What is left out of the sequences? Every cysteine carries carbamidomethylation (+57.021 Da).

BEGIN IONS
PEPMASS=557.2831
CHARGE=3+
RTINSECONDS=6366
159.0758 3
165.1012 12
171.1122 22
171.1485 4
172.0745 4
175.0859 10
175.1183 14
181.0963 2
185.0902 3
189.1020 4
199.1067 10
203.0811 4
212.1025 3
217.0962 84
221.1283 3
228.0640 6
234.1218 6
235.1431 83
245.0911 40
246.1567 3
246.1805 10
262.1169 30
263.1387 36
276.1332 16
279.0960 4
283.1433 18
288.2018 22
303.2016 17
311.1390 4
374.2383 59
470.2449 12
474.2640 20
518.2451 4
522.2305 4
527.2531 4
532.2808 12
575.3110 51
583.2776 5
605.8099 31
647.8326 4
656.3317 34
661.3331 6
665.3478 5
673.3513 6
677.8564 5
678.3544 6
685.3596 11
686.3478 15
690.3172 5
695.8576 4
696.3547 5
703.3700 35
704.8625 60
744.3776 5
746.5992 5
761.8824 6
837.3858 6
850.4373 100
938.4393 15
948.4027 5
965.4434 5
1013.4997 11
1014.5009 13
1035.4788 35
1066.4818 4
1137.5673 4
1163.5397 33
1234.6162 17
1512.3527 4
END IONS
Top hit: FNPTFYRAP(+15.99)ADAGVK [70%]
Fragment annotation:
704.86,y13^2+
374.24,y4
245.09,b2-NH3
656.33,y12^2+
605.81,y11^2+
262.12,b2
303.20,y3
470.24,y13^3+
532.28,y10^2+
246.18,y2
234.12,a2
673.35,y7
761.88,y14^2+
744.38,y8
696.35,y13-NH3^2+
695.86,y13-H2O^2+
647.83,y12-NH3^2+

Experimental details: Enzyme: trypsin. The data come from Q Exactive HF.